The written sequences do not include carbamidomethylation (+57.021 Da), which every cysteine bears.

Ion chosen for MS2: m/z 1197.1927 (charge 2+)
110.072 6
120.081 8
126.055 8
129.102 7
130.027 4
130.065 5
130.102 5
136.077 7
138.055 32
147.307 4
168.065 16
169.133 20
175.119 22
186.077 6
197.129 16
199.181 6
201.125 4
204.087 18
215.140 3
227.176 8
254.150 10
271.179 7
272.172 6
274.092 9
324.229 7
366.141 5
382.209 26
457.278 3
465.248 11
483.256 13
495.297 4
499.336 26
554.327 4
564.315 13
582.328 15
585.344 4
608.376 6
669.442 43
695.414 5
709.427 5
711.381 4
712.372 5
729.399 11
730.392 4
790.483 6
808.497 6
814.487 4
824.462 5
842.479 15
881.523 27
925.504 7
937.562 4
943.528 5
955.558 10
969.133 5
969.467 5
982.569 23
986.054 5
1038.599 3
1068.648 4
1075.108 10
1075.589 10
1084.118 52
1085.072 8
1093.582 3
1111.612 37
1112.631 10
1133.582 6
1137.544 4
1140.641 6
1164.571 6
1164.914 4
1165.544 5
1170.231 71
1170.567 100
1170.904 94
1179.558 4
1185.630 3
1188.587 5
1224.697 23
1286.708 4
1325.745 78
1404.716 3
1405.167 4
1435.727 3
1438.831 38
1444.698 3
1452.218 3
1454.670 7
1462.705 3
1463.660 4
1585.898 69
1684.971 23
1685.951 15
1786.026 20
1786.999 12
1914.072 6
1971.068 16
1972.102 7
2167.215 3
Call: LLPVGQTVFITIETPDGIPVKR
Est. probability: 99%
Modified residues: none; Error: -0.9 ppm; Source protein: Complement C3 (C3, Q2UVX4); Protein positions: 155-176; Protein's organism: Bos taurus; Order not fixed by the main ion series: P15-D16, G17-I18, P19-K21
Peak assignments:
imm F: 120.081
int. PV-CO: 169.133
y1: 175.119
int. PV: 197.129
a2: 199.181
int. TV: 201.125
int. IT: 215.140
b2: 227.176
int. PVG: 254.150
b3: 324.229
int. PVGQ: 382.209
int. PVGQT: 483.256
y4: 499.336
int. PVGQTV: 582.328
b6: 608.376
y6: 669.442
b7: 709.427
b8-H2O: 790.483
b8: 808.497
y8: 881.523
b9: 955.558
y9: 982.569
y18²⁺: 986.054
b10: 1068.648
y20-H2O²⁺: 1075.108
y20-NH3²⁺: 1075.589
y20²⁺: 1084.118
y10: 1111.612
y11: 1224.697
y12: 1325.745
y13: 1438.831
y14: 1585.898
y15: 1684.971
y16: 1786.026
y17: 1914.072
y20: 2167.215

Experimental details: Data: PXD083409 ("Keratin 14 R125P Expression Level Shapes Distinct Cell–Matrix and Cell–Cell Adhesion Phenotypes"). The specimen is from Homo sapiens. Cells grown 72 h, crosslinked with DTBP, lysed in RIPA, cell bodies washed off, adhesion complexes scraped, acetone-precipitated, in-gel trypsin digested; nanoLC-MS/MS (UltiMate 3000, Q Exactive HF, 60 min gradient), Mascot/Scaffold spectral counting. Sample details: material: integrin adhesion complexes from keratinocytes; time: 72 h culture; extract: DTBP-crosslinked integrin adhesion complex isolation, in-gel trypsin digestion. The proteins were cleaved with trypsin. Recorded on Q Exactive HF.